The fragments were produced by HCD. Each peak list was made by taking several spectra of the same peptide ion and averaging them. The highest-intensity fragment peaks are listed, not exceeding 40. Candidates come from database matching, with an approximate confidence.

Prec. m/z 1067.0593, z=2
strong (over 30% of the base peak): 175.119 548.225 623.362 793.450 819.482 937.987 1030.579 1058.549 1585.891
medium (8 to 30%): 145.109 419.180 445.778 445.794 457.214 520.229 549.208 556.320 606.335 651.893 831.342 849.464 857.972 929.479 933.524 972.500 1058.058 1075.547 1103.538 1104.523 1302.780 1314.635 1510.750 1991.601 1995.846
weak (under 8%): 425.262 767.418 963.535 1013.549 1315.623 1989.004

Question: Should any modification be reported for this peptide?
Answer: Yes, it bears an iTRAQ 4-plex tag on the N-terminus, carbamidomethylation on C2 and an iTRAQ 4-plex tag on K7.

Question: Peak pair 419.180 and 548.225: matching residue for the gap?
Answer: The gap equals 129.045 and corresponds to glutamate (E), which has a residue mass of 129.043.

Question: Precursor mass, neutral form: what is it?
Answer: That works out to 2132.104 Da: (m/z − 1.00728) × 2.

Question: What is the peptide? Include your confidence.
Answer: (+144.10)-NC(+57.02)EPGEK(+144.10)PNPVPTHLR [very high, 99%]

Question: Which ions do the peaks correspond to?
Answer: y1 at 175.119 | y3 at 425.262 | y5 at 623.362 | y7 at 819.482 | y8 at 933.524 | y9 at 1030.579 | y10 at 1302.780 | y10++ at 651.893 | y13 at 1585.891 | y13++ at 793.450 | y14++ at 857.972 | y15++ at 937.987 | b2 at 419.180 | b3 at 548.225 | b6 at 831.342 | b7 at 1103.538 | b9 at 1314.635 | b11 at 1510.750 | y5-NH3 at 606.335 | y9-NH3 at 1013.549 | y14-NH3++ at 849.464 | y15-NH3++ at 929.479 | a3 at 520.229 | a7 at 1075.547 | precursor-H2O++ at 1058.058 | precursor-NH3++ at 1058.549 | int PGEK(+144.10) at 556.320 | int PGEK(+144.10)PN at 767.418 | cleaved tag at 145.109 | b7 13C at 1104.523 | b9 13C at 1315.623

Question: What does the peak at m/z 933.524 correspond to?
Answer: That's y8 at m/z 933.524, in other words the last 8 residues (NPVPTHLR), charge 1+.

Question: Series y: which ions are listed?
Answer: y1, y3, y5, y7, y8, y9, y10, y13, y14 and y15.

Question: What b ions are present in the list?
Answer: b2, b3, b6, b7, b9 and b11.